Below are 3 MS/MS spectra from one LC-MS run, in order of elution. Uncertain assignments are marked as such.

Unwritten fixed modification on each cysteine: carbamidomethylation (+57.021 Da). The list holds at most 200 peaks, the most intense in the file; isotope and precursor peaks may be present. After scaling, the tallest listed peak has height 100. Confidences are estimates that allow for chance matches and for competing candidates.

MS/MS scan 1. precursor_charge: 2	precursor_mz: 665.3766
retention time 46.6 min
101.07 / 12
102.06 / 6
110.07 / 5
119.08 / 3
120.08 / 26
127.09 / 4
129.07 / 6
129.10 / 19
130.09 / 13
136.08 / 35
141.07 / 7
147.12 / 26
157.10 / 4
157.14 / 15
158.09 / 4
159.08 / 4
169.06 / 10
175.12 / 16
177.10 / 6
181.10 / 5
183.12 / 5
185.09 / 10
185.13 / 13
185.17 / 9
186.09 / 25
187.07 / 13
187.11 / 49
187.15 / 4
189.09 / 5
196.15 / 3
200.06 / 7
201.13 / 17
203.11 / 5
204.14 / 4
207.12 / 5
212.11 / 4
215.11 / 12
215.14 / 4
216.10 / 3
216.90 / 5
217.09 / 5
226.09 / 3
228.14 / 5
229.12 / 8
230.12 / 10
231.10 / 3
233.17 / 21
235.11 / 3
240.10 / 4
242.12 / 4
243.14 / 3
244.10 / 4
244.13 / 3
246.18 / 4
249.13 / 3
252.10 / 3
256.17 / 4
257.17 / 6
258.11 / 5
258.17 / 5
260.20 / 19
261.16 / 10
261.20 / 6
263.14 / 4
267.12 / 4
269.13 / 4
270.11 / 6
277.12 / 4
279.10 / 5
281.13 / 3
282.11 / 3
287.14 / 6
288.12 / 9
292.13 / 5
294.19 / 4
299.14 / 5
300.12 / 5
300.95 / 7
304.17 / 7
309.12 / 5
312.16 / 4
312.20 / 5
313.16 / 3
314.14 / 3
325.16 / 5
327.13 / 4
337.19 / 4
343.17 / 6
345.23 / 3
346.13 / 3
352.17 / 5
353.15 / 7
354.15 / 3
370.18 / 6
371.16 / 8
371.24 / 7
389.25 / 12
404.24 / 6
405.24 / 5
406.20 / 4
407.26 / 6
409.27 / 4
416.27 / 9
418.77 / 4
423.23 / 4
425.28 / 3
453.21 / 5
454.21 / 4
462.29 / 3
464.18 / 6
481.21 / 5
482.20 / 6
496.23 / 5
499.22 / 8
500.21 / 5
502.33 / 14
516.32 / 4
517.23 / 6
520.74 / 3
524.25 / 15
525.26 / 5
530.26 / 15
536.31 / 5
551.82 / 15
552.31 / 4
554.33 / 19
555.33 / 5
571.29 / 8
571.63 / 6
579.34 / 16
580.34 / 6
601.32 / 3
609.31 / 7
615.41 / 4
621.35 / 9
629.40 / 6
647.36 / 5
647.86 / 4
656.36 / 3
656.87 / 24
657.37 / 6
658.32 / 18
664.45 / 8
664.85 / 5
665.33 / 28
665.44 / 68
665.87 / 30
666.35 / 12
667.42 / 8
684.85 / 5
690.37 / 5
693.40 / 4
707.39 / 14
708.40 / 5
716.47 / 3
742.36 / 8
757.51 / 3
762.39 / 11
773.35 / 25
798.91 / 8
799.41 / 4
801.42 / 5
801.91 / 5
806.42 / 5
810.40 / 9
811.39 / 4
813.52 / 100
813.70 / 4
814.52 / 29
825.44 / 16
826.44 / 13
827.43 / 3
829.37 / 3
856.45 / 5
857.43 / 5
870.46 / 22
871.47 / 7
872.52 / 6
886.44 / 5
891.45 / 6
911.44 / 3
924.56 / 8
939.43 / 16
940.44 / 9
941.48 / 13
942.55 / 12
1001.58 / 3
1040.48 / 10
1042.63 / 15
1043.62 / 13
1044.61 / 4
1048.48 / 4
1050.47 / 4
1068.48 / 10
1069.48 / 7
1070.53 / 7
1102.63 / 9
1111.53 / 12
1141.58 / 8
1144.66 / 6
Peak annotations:
y1 147.12
y2 260.20
y3 389.25
y4 502.33
y5 615.41
y6 716.47
y7 813.52
y7++ 407.26
y9 1043.62
y10 1144.66
b2 186.09
b3 287.14
b5 517.23
y1-H2O 129.10
y1-NH3 130.09
y3-H2O 371.24
y8-H2O 924.56
y11-NH3++ 621.35
b2-NH3 169.06
b3-H2O 269.13
b3-NH3 270.11
b4-H2O 370.18
b4-NH3 371.16
b5-H2O 499.22
b5-NH3 500.21
a2 158.09
internal-PTI-H2O 294.19
internal-PTI 312.20
internal-PTII 425.28
internal-PTIIE 554.33
internal-PTIIEI 667.42
imm(E) 102.06
y2 isotope 261.20
internal-PTIIE isotope 555.33
y7 isotope 814.52
Rank 1: ANTTQ(+0.98)PTIIEIK (low); else AN(+0.98)TTQPTIIEIK (very low)
The peaks do not settle the modification site.

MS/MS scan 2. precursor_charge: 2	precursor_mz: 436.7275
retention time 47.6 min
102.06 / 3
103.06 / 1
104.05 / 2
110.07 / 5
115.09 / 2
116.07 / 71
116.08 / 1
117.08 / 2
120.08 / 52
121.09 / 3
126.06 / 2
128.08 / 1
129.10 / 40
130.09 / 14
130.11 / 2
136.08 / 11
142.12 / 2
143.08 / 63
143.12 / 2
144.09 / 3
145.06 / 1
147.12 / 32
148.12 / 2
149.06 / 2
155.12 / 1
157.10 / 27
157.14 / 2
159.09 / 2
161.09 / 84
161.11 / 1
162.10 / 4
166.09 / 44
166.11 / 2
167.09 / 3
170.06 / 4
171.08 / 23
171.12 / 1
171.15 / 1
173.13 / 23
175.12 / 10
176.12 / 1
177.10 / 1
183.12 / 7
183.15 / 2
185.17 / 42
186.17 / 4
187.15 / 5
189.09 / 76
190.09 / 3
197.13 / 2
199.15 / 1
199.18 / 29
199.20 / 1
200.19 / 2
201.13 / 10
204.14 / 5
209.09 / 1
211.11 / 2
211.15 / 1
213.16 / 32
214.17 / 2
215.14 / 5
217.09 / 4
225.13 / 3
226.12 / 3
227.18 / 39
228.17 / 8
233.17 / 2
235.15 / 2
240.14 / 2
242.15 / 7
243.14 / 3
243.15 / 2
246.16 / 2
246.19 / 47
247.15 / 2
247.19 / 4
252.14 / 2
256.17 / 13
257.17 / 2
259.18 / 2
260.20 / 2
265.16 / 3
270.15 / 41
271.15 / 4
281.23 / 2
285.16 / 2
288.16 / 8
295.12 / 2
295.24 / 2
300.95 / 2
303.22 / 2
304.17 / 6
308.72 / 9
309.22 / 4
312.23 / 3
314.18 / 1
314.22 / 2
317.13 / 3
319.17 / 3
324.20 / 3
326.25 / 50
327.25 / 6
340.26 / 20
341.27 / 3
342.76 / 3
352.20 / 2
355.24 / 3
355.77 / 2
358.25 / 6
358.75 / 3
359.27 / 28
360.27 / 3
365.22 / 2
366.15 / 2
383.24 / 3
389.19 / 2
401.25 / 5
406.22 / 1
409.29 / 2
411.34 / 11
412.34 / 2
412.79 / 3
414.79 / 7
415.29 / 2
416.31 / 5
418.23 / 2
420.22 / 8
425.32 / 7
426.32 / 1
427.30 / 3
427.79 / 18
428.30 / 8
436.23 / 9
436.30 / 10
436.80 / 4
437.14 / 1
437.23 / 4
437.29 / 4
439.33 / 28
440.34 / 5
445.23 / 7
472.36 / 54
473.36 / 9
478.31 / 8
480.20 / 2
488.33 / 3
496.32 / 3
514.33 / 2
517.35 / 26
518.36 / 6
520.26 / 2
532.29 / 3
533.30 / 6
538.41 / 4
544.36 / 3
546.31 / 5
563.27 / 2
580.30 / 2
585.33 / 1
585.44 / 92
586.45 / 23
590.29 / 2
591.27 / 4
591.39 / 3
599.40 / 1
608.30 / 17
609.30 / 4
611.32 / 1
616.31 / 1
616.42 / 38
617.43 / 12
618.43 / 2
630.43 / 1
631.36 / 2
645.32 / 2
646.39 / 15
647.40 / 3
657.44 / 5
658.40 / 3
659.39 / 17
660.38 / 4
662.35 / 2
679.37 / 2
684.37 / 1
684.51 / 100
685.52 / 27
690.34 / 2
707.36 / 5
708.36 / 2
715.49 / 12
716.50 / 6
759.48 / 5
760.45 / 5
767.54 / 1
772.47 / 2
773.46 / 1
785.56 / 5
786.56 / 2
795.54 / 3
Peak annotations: -
Rank 1: unknown

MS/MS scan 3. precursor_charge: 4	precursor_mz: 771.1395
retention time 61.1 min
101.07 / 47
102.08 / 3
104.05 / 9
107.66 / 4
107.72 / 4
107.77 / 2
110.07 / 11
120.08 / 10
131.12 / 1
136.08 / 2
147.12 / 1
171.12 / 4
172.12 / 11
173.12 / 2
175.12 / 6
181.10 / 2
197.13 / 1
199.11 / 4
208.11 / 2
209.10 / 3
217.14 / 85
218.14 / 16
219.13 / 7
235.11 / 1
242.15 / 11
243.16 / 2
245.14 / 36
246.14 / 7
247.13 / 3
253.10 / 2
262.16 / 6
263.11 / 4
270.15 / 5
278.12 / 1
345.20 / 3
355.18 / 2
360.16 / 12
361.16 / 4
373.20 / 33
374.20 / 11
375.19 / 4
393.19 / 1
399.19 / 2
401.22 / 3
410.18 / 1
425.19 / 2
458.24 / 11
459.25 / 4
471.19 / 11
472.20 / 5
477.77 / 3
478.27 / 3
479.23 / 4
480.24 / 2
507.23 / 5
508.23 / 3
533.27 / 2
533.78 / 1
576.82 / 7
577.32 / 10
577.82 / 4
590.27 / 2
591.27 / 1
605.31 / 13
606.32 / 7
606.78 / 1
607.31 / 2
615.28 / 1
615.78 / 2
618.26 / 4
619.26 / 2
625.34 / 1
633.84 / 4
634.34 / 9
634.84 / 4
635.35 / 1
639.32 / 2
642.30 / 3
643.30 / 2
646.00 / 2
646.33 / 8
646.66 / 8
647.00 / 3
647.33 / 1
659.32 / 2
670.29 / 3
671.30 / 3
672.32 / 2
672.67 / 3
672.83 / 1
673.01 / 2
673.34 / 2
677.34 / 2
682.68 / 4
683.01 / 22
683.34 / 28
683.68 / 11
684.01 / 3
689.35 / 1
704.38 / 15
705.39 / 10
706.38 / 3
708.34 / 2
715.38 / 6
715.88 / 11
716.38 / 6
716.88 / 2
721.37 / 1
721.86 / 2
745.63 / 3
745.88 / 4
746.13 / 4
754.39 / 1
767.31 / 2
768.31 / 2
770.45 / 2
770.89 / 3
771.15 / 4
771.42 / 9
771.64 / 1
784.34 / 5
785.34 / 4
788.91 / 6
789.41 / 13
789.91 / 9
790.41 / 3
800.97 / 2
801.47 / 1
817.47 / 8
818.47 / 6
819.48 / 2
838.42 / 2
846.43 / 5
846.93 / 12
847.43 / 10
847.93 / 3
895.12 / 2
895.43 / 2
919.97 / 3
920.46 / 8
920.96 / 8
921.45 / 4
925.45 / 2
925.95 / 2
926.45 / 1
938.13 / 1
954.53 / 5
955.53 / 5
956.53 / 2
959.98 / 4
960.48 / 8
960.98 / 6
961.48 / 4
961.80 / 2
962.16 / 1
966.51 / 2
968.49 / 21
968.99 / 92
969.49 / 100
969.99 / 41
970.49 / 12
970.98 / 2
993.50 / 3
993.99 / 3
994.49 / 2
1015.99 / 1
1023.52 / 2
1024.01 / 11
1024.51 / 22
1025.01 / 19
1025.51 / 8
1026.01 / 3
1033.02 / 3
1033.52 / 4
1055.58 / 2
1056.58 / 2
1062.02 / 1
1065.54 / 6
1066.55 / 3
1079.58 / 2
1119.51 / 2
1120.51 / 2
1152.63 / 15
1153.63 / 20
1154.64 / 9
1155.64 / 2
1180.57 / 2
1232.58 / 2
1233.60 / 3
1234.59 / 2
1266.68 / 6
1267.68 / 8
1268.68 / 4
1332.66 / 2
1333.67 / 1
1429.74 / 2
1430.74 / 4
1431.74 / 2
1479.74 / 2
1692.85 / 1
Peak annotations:
y1 147.12
y3 393.19
y6 708.34
y8 968.49
y9 1065.54
y9++ 533.27
y10 1180.57
y11++ 659.32
y17++ 993.50
y18++ 1062.02
y26++++ 745.63
b2 199.11
b3 270.15
b4 399.19
b18+++ 672.67
y23-H2O++ 1332.66
b2-H2O 181.10
a2 171.12
a3 242.15
parent++++ 770.89
imm(M) 104.05
imm(H) 110.07
imm(F) 120.08
a3 isotope 243.16
y9++ isotope 533.78
b18+++ isotope 673.01
b18+++ 2nd isotope 673.34
y26++++ isotope 745.88
y26++++ 2nd isotope 746.13
parent++++ isotope 771.15
y17++ isotope 993.99
y17++ 2nd isotope 994.49
y9 isotope 1066.55
Rank 1: TPAEVEAFIHPTEEVIHDPFLLSDMDK selected as M+1 (moderate)

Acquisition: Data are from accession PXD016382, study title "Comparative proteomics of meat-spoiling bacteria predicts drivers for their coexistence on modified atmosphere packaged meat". Digest: trypsin. Setup: Q Exactive HF-X, HCD.